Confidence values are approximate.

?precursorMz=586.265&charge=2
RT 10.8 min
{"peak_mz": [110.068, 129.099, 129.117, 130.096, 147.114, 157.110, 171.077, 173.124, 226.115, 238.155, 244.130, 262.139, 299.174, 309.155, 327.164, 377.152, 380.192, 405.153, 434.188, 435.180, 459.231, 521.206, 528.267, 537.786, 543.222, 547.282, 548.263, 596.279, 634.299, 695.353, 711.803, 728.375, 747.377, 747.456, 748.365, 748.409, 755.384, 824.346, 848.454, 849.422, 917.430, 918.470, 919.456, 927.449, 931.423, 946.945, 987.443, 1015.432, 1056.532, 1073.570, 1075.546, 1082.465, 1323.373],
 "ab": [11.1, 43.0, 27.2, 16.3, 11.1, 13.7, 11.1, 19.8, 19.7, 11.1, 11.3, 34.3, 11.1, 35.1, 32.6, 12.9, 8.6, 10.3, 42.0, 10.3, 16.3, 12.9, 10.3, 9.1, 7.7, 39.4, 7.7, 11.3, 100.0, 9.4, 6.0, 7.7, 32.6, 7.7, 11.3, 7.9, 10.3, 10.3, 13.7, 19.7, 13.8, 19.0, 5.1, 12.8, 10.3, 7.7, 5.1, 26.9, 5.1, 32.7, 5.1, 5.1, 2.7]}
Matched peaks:
- 147.11: y1
- 226.12: b3-H3PO4
- 244.13: y2-H2O
- 262.14: y2
- 327.16: b4-H3PO4
- 434.19: y4
- 459.23: y9-H3PO4^2
- 547.28: y5
- 634.30: y6
- 747.38: y7
- 927.45: b10-H3PO4
- 1015.43: y9
Sequence: GVS(+79.97)TISLGDDK
Certainty: good, 90%
Also possible: GVST(+79.97)ISLGDDK, speculative, 5%
The site of the modification is ambiguous.
PTMs: phosphorylation on S3 | Bonds covered: 7 of 10 | Stretches of unproven order: G1-V2, S3-T4, G8-D9

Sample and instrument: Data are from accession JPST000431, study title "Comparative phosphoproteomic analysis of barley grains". Digestion enzyme: trypsin. What were the spectra measured on? TripleTOF 5600.